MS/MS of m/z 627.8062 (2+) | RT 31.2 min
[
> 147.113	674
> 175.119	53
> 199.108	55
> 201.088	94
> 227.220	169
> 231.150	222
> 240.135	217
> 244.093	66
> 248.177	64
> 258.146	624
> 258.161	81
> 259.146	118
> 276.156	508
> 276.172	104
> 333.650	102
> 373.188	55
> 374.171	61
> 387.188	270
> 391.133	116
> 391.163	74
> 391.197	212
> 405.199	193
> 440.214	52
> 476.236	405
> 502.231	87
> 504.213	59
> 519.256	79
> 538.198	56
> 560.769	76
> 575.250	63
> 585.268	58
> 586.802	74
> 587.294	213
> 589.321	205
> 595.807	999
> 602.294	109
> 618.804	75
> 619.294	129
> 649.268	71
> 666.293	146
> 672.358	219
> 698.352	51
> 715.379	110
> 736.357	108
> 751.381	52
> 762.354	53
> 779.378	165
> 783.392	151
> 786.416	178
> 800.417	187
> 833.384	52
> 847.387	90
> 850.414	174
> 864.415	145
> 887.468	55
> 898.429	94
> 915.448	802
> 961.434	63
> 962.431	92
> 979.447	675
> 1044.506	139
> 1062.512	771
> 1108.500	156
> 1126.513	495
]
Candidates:
#1 KFDQM(ox)LAEEK (confidence 0.99)
Error: +1.3 ppm
Matched intensity: 80%
Bond coverage: 9 of 9
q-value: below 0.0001
Observed mass: 1253.598 Da
Order not fixed by the main ion series: none
Marked peaks: 147.113: y1; 201.088: internal-AE; 244.093: internal-DQ; 248.177: a2; 258.146: y2-H2O; 258.161: b2-H2O; 259.146: b2-NH3; 276.156: y2; 276.172: b2; 333.650: b5++; 373.188: b3-H2O; 374.171: b3-NH3; 387.188: y3-H2O; 391.163: internal-FDQ; 391.197: b3; 405.199: y3; 476.236: y4; 502.231: b4-NH3; 504.213: internal-DQM(ox)L; 519.256: b4; 538.198: internal-FDQM(ox); 589.321: y5; 595.807: prec-CH4SO++; 602.294: b5-CH4SO; 618.804: prec-H2O++; 619.294: prec-NH3++; 649.268: b5-NH3; 666.293: b5; 672.358: y6-CH4SO; 715.379: b6-CH4SO; 736.357: y6; 751.381: a6; 762.354: b6-NH3; 779.378: b6; 786.416: b7-CH4SO; 800.417: y7-CH4SO; 833.384: b7-NH3; 847.387: y7-NH3; 850.414: b7; 864.415: y7; 915.448: y8-CH4SO; 962.431: b8-NH3; 1044.506: b9-CH4SO; 1062.512: y9-CH4SO; 1108.500: b9; 1126.513: y9

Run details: The analysed material came from Danio rerio. Digestion protease: trypsin. Spectra were acquired by HCD fragmentation.